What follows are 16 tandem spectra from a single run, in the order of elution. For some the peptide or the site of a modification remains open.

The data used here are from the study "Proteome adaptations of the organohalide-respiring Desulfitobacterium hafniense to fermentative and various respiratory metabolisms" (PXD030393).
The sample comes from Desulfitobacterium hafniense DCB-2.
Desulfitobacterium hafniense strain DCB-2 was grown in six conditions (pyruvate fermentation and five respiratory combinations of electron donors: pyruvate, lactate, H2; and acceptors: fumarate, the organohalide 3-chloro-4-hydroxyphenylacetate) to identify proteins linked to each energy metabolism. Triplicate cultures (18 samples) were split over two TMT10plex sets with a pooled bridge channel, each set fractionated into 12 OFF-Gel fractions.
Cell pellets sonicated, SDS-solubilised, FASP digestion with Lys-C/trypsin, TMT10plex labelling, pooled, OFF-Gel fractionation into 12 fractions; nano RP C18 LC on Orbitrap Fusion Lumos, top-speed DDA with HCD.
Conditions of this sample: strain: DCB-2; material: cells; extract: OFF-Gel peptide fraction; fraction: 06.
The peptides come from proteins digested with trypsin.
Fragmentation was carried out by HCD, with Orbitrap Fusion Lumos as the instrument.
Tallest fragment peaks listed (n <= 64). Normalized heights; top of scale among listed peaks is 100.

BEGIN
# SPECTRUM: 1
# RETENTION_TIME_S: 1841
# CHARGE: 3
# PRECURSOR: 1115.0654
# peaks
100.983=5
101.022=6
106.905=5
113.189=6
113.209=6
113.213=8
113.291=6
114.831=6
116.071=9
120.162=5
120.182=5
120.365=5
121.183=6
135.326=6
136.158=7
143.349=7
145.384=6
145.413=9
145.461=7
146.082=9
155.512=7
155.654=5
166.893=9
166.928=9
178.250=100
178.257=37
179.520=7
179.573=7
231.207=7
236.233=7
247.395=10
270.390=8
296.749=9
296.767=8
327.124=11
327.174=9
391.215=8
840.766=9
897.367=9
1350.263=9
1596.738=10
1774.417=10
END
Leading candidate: no reliable match
Measured neutral mass: 3342.174 Da

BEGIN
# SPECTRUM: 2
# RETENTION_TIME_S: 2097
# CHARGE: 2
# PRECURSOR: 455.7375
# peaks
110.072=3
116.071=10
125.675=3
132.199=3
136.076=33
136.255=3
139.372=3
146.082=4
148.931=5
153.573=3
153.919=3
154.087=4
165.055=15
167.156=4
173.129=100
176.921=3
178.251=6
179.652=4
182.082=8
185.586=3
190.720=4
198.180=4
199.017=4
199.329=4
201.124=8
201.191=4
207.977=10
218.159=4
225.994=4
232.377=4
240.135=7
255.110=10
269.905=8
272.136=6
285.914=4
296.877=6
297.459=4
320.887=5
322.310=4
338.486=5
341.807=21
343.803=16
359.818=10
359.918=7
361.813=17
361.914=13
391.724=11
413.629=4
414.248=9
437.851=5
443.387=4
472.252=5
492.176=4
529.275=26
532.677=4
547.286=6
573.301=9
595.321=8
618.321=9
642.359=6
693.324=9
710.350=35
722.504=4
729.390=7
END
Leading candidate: unidentified
Measured neutral mass: 909.460 Da

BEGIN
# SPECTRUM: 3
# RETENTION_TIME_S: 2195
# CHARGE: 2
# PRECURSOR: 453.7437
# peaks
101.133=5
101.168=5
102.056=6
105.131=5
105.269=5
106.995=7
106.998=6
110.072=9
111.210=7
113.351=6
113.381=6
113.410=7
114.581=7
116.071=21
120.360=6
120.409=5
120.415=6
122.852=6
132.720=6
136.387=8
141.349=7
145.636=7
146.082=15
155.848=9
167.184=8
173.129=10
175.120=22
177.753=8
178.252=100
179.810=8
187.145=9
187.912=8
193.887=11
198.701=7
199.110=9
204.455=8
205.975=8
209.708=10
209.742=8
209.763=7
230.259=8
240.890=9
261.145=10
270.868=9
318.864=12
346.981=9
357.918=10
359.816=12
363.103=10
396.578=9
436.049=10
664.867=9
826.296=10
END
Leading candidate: no reliable match
Measured neutral mass: 905.473 Da

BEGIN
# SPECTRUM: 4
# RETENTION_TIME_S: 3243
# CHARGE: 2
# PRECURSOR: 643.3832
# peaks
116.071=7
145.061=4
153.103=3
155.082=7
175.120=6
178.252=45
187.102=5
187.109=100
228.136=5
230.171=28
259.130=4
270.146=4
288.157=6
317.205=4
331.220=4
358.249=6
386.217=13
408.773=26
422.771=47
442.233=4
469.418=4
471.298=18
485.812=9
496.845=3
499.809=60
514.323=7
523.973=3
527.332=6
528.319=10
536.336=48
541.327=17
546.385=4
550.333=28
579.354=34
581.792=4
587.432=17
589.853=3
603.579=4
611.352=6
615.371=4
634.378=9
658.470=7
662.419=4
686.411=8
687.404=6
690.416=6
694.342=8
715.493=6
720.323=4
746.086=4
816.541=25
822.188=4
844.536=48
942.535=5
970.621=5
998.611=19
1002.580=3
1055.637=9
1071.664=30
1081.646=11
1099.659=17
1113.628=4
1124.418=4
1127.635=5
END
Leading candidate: [TMT6plex]-K[TMT6plex]AGEPGTPA
Confidence: fairly confident
Protein: Major facilitator superfamily MFS_1 (Dhaf_3226, B8G1J2) | Location: 384-392 | Measured neutral mass: 1284.752 Da | Order not fixed by the main ion series: P8-A9
Peak annotations:
  155.08 internal PG
  187.11 y2
  230.17 whole tag
  270.15 y3-H2O
  288.16 y3
  422.77 b4²⁺
  442.23 y5
  471.30 b5²⁺
  499.81 b6²⁺
  541.33 b7-H2O²⁺
  550.33 b7²⁺
  587.43 b1
  589.85 b8-H2O²⁺
  634.38 precursor-H2O²⁺
  658.47 b2
  715.49 b3
  816.54 a4
  844.54 b4
  970.62 a6
  998.61 b6
  1071.66 a7
  1081.65 b7-H2O
  1099.66 b7

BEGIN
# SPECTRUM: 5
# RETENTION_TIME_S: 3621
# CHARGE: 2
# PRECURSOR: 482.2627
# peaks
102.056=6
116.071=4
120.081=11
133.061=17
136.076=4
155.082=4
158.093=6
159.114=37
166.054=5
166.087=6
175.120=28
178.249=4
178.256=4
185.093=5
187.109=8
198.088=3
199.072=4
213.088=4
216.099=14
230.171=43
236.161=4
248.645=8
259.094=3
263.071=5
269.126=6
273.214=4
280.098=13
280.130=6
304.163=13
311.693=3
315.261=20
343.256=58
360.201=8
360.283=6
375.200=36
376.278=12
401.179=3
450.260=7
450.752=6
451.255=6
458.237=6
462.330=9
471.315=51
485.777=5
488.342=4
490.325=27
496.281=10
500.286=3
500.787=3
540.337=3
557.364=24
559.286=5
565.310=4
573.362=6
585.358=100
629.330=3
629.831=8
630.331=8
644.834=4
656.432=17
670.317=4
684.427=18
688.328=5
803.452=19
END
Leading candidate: not identified
Measured neutral mass: 962.511 Da

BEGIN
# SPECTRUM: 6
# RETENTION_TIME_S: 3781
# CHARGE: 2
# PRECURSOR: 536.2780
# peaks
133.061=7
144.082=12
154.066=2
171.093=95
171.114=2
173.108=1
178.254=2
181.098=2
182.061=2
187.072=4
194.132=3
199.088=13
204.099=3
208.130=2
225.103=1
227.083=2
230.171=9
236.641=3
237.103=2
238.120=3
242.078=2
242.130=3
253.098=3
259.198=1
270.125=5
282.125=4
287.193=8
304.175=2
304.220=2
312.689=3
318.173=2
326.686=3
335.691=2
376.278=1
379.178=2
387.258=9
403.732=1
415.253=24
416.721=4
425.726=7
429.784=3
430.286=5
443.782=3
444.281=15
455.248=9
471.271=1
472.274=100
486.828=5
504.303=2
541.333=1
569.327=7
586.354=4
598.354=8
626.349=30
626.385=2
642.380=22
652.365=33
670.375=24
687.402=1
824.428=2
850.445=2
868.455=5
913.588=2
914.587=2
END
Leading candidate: no peptide assigned
Measured neutral mass: 1070.541 Da

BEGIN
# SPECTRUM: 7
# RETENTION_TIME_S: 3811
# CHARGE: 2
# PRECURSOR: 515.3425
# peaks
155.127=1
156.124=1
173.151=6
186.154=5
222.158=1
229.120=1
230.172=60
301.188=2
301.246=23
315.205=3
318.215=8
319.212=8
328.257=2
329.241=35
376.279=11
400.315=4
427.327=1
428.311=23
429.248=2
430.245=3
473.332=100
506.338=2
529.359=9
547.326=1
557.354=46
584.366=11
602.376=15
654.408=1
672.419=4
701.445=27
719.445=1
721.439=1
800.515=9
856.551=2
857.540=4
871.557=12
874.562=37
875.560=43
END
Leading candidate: unknown
Measured neutral mass: 1028.670 Da

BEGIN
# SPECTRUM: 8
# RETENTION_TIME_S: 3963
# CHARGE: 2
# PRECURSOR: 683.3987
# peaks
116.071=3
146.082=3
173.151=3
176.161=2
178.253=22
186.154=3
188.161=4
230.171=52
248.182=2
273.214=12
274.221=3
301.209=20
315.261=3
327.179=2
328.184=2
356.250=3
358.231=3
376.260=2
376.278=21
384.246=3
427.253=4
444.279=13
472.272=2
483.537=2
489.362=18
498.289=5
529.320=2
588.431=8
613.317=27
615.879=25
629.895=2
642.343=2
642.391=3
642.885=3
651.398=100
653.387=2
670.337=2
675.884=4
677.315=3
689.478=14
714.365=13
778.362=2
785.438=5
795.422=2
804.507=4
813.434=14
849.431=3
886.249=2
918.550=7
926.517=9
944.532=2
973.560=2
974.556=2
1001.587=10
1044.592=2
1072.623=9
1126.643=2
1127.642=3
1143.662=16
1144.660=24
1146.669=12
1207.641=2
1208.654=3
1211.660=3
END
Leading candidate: [TMT6plex]-AM[Oxidation]NDTVLK[TMT6plex]
Confidence: confident
Protein: Dihydrodipicolinate synthetase (Dhaf_1978, B8FRA3) | Location: 112-119 | Measured neutral mass: 1364.783 Da | Order not fixed by the main ion series: none
Peak annotations:
  230.17 whole tag
  273.21 a1
  301.21 b1
  376.28 y1
  384.25 b2-CH4SO
  489.36 y2
  498.29 b3-CH4SO
  588.43 y3
  613.32 b4-CH4SO
  651.40 precursor-CH4SO²⁺
  677.32 b4
  689.48 y4
  714.37 b5-CH4SO
  778.36 b5
  804.51 y5
  813.43 b6-CH4SO
  918.55 y6
  926.52 b7-CH4SO
  1001.59 y7-CH4SO

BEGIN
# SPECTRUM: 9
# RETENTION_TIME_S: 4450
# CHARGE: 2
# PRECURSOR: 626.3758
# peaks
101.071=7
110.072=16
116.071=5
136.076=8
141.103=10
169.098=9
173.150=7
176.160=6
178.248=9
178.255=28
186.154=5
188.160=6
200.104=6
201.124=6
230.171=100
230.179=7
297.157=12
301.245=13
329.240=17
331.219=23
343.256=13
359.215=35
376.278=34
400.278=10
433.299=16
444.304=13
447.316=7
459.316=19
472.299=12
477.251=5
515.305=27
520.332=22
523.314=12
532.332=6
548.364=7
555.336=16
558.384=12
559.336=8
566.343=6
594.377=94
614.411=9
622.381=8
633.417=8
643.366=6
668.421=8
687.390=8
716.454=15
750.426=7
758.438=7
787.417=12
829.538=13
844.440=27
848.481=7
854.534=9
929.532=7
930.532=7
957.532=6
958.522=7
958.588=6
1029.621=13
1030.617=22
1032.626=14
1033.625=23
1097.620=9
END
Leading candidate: [TMT6plex]-ELM[Oxidation]ISGK[TMT6plex]
Confidence: fairly confident
Protein: GCN5-related N-acetyltransferase (Dhaf_2686, B8FWA0) | Location: 160-166 | Measured neutral mass: 1250.737 Da | Order not fixed by the main ion series: none
Peak annotations:
  230.17 whole tag
  331.22 a1
  359.22 b1
  376.28 y1
  433.30 y2
  444.30 a2
  472.30 b2
  520.33 y3
  555.34 b3-CH4SO
  594.38 precursor-CH4SO²⁺
  633.42 y4
  668.42 b4-CH4SO
  716.45 y5-CH4SO
  829.54 y6-CH4SO

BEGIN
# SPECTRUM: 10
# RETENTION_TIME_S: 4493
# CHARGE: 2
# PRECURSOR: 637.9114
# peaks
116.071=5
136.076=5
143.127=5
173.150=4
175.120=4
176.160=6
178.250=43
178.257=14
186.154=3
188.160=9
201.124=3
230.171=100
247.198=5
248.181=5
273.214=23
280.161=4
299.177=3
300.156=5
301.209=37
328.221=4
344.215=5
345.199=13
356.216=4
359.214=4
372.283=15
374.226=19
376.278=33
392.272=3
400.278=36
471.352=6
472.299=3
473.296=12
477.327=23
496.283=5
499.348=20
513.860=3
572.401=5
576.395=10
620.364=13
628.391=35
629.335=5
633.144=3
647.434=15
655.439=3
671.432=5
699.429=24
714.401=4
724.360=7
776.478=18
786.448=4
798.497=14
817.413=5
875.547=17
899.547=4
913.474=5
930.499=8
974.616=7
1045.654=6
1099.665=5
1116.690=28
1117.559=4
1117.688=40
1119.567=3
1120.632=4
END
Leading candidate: [TMT6plex]-AVLADSIK[TMT6plex]
Confidence: doubtful
Alternative assignments: [TMT6plex]-AVLDASIK[TMT6plex] (doubtful)
Measured neutral mass: 1273.808 Da
Peak annotations, taking the likeliest candidate:
  230.17 whole tag
  273.21 a1
  300.16 internal LAD
  301.21 b1
  372.28 a2
  376.28 y1
  400.28 b2
  471.35 y2-H2O
  576.40 y3
  671.43 a5
  699.43 b5
  875.55 y6
  899.55 b7
  974.62 y7

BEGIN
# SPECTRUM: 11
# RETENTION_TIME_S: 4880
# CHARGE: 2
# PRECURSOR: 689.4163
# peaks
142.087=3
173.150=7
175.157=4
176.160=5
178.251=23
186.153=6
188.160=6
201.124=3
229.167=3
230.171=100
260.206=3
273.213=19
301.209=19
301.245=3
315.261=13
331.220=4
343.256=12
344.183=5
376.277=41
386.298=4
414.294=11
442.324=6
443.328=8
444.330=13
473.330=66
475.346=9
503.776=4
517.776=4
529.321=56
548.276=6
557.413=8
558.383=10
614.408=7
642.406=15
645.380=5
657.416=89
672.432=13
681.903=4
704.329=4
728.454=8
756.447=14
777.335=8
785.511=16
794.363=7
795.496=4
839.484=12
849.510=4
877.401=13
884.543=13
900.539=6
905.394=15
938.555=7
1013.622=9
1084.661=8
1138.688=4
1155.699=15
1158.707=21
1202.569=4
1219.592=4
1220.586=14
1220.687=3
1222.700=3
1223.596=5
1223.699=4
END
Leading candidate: [TMT6plex]-ALDINM[Oxidation]VK[TMT6plex]
Confidence: fairly confident
Protein: DUF4179 domain-containing protein (Dhaf_2114, B8FS12) | Location: 109-116 | Measured neutral mass: 1376.818 Da | Order not fixed by the main ion series: none
Peak annotations:
  230.17 whole tag
  273.21 a1
  301.21 b1
  376.28 y1
  386.30 a2
  414.29 b2
  475.35 y2
  529.32 b3
  558.38 y3-CH4SO
  614.41 a4
  642.41 b4
  657.42 precursor-CH4SO²⁺
  672.43 y4-CH4SO
  728.45 a5
  756.45 b5
  785.51 y5-CH4SO
  839.48 b6-CH4SO
  849.51 y5
  900.54 y6-CH4SO
  938.56 b7-CH4SO
  1013.62 y7-CH4SO

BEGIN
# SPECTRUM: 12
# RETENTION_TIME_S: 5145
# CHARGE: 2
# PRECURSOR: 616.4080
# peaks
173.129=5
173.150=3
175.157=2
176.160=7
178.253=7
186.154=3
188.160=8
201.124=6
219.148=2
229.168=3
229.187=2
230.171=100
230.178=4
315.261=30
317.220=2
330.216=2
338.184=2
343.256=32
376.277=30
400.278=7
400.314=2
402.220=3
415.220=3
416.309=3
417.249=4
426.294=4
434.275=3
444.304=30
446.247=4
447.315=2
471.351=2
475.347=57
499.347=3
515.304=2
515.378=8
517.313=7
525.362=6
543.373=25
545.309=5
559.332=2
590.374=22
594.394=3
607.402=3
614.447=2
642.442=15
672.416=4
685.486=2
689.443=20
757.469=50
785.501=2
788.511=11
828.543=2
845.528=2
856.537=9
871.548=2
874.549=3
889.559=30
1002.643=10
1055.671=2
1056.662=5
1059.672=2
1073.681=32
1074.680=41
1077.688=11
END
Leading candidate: [TMT6plex]-ITVVDVK[TMT6plex]
Confidence: fairly confident
Protein: Cobalamin synthesis protein P47K (Dhaf_0046, B8FY10) | Location: 121-127 | Measured neutral mass: 1230.801 Da | Order not fixed by the main ion series: none
Peak annotations:
  173.13 internal TV-CO
  201.12 internal TV
  230.17 whole tag
  315.26 a1
  343.26 b1
  376.28 y1
  415.22 internal TVVD
  416.31 a2
  426.29 b2-H2O
  444.30 b2
  475.35 y2
  515.38 a3
  525.36 b3-H2O
  543.37 b3
  590.37 y3
  607.40 precursor-H2O²⁺
  614.45 a4
  642.44 b4
  672.42 y4-NH3
  689.44 y4
  757.47 b5
  788.51 y5
  828.54 a6
  856.54 b6
  871.55 y6-H2O
  889.56 y6

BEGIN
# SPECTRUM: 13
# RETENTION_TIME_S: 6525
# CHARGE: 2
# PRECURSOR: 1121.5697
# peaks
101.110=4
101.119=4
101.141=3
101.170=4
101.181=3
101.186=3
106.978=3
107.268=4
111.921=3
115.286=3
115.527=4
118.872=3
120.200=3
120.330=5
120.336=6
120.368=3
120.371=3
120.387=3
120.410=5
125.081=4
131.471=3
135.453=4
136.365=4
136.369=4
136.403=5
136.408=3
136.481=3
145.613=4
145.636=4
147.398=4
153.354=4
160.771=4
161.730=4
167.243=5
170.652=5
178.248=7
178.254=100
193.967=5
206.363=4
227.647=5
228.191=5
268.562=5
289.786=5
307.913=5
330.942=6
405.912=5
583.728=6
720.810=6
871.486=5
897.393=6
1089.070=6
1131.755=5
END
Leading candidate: unknown
Measured neutral mass: 2241.125 Da

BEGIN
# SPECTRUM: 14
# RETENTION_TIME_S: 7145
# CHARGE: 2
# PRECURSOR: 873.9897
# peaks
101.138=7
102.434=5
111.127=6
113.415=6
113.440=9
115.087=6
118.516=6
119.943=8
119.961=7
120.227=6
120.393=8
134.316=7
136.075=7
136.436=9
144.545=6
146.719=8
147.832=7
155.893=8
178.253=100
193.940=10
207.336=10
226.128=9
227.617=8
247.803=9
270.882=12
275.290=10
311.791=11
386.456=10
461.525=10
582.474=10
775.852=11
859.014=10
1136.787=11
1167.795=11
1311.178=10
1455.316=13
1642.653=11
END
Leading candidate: none found
Measured neutral mass: 1745.965 Da

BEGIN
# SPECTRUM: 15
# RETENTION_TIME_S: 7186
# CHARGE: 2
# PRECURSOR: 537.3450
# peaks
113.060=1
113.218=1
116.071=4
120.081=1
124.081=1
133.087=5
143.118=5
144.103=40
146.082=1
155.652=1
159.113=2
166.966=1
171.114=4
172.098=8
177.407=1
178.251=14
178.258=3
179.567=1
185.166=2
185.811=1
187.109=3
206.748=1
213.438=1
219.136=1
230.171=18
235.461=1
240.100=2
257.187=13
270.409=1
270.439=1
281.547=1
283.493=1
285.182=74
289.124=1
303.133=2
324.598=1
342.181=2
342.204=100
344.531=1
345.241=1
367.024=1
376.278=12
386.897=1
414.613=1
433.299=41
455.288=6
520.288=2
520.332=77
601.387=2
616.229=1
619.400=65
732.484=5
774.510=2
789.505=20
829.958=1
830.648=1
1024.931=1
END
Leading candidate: no reliable match
Measured neutral mass: 1072.675 Da

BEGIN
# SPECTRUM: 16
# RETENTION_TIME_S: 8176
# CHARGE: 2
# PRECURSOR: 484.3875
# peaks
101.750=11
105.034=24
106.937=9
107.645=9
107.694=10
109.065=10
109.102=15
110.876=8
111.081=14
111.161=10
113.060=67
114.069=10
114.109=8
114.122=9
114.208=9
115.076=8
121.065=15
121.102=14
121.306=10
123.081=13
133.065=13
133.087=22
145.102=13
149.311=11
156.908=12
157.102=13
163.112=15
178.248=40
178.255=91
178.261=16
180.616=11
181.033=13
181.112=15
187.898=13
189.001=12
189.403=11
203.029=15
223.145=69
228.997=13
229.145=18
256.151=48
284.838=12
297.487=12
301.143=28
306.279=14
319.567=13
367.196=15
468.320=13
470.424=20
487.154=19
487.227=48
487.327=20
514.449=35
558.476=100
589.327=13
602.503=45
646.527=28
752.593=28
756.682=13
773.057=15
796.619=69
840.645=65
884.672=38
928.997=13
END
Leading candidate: no reliable match
Measured neutral mass: 966.760 Da